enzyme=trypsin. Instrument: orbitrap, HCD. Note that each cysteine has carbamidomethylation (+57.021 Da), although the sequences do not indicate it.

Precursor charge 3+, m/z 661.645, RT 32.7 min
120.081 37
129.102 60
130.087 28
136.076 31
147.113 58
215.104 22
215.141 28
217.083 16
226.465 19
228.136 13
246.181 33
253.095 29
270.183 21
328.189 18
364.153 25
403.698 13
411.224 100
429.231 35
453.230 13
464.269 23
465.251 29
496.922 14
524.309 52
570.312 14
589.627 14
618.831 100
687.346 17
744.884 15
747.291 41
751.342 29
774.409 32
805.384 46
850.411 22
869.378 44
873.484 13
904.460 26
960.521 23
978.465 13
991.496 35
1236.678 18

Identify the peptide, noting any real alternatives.
1) TDFMHDPPDADRLPEVK (confidence 99%)

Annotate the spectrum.
  120.08 imm(F)
  129.10 y1-H2O
  130.09 y1-NH3
  147.11 y1
  217.08 b2
  246.18 y2
  364.15 b3
  464.27 y8++
  570.31 y10++
  589.63 y15+++
  618.83 y11++
  744.88 y13++
  747.29 b6
  869.38 b15++
  1236.68 y11